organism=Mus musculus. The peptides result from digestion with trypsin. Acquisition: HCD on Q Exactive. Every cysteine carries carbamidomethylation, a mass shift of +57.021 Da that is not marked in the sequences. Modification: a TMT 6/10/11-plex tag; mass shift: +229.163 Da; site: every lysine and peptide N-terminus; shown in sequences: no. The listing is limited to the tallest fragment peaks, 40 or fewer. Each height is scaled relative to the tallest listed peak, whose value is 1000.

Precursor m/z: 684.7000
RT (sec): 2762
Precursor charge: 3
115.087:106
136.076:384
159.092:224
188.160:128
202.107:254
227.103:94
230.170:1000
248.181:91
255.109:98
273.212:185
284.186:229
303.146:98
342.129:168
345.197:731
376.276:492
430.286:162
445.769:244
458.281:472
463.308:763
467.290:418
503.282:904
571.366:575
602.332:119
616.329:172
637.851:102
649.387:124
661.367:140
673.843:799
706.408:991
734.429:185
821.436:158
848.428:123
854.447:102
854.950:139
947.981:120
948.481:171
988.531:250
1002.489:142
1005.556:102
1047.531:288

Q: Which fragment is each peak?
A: 376.276: y1 +K | 463.308: y2 +S | 649.387: y3 +W | 706.408: y4 +G | 821.436: y5 +N[+0.9840] | 1047.531: y7 +PE | 854.447: y12++ | 345.197: b1 +D | 458.281: b2 +I | 571.366: b3 +L | 734.429: b4 +Y | 445.769: b5++ +R | 1005.556: b6 +D | 503.282: b6++ | 616.329: b8++ +PE | 673.843: b9++ +N[+0.9840] | 988.531: b6-NH3 | 430.286: a2 | 227.103: PE internal | 342.129: DPE internal | 136.076: immonium Y | 159.092: immonium W | 230.170: intact tag | 854.950: y12++ 13C

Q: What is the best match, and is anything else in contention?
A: DILYRDPEN[+0.9840]GWSK
P(correct): 99%
Competing matches: none in contention

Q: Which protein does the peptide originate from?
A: Kelch-like protein 31 (Klhl31, Q8BWA5), residues 335 to 347.

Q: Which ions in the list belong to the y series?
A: y1, y2, y3, y4, y5, y7 and y12.